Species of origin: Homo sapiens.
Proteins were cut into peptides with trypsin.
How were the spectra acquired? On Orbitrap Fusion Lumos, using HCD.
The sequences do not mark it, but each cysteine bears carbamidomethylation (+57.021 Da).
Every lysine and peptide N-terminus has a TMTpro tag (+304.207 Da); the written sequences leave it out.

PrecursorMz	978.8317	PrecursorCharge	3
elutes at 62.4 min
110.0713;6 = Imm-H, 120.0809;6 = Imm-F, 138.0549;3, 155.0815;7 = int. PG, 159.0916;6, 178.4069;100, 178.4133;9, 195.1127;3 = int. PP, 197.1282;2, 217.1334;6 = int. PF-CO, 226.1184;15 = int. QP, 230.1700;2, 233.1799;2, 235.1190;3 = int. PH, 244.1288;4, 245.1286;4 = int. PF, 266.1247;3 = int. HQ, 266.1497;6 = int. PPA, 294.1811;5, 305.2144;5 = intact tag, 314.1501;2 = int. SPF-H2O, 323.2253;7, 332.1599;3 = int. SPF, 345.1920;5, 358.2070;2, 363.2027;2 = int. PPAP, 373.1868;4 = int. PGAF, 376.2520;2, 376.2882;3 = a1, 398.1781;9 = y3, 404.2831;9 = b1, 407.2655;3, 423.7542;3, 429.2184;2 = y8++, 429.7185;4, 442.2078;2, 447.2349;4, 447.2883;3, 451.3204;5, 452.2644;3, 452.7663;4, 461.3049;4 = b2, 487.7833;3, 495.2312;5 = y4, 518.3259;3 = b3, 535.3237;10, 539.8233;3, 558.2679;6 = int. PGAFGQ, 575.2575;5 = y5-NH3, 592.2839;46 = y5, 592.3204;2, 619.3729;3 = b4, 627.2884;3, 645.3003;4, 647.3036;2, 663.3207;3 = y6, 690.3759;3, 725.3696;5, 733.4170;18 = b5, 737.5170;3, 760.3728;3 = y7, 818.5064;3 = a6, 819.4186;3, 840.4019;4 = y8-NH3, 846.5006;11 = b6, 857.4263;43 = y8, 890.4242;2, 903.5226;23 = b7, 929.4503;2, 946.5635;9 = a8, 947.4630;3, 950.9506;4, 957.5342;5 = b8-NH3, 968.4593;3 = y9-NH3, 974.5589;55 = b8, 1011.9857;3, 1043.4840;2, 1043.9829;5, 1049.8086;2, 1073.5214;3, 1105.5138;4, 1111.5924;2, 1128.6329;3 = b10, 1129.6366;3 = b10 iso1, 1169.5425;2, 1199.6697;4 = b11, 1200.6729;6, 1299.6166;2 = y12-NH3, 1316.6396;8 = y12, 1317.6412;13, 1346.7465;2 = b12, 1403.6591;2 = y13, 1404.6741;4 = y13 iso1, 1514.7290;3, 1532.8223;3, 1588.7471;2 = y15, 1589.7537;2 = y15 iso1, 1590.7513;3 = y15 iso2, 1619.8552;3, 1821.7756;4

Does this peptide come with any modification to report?
No modifications to list.

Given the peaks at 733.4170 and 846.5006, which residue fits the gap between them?
Difference 113.0836, in line with leucine or isoleucine (L/I) (residue mass 113.0841).

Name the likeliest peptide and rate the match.
VGGTNLGAPGAFGQSPFSQPPAPPHQN [0.99]

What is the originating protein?
Far upstream element-binding protein 3 (FUBP3, Q96I24), residues 425 to 451.

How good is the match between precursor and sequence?
Theoretical m/z = 978.8321, thus error = -0.4 ppm.